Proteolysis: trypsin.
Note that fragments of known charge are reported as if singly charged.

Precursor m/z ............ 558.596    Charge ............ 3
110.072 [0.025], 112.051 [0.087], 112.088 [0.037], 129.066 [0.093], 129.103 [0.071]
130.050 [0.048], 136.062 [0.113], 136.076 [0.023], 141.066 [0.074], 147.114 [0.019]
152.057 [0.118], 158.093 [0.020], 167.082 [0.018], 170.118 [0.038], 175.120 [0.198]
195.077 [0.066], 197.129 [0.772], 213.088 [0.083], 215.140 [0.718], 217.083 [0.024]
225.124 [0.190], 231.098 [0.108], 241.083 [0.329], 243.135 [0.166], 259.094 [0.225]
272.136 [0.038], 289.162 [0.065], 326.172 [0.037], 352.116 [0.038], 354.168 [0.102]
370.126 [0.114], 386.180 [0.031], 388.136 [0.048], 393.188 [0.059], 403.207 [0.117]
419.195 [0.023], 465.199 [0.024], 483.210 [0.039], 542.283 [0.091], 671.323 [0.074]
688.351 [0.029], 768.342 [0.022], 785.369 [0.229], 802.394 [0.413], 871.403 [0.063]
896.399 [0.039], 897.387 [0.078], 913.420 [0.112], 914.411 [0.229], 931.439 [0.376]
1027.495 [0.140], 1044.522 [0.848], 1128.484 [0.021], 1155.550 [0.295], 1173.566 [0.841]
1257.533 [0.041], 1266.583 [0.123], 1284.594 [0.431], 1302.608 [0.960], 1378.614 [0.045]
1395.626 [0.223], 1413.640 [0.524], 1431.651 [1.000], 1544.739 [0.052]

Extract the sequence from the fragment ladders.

Converting the precursor at m/z 558.596 (3+) to neutral mass gives 1672.766 Da.

y ions read from the C-terminal end; the starting point is water plus a proton (19.018):
y1 175.120: +156.102 = R
y2 289.162: +114.042 = N
y3 403.207: +114.045 = N
y5 688.351: +285.144 = a gap that could be E + R, or V + W
y6 802.394: +114.043 = N
y7 931.439: +129.045 = E
y8 1044.522: +113.083 = L/I
y9 1173.566: +129.044 = E
y10 1302.608: +129.042 = E
y11 1431.651: +129.043 = E
y12 1544.739: +113.088 = L/I
Remainder from the last y ion to MH+: 129.03 = E

So far the sequence reads ELEEELEN{285.144}NNR, with masses in place of the unread parts. Each L may be isoleucine.

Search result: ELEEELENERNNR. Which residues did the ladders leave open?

- ER: calculated 285.144, observed 285.144
The whole peptide comes to 1672.765 Da, against 1672.766 measured.

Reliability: 99%
Fragment ions:
immonium R-NH3: 112.088
y1-NH3: 158.093
y1: 175.120
a2: 215.140
b2-H2O: 225.124
internal EE-CO: 231.098
internal EE-H2O: 241.083
b2: 243.135
internal EE: 259.094
y2-NH3: 272.136
y2: 289.162
b3-H2O: 354.168
internal EEE-H2O: 370.126
y3-NH3: 386.180
internal EEE: 388.136
y6-NH3++: 393.188
y3: 403.207
b4-H2O: 483.210
y4-NH3: 542.283
y5-NH3: 671.323
y5: 688.351
y6-NH3: 785.369
y6: 802.394
y7-H2O: 913.420
y7-NH3: 914.411
y7: 931.439
y8-NH3: 1027.495
y8: 1044.522
y9-H2O: 1155.550
y9: 1173.566
y10-H2O: 1284.594
y10: 1302.608
y11-H2O: 1413.640
y11: 1431.651
y12: 1544.739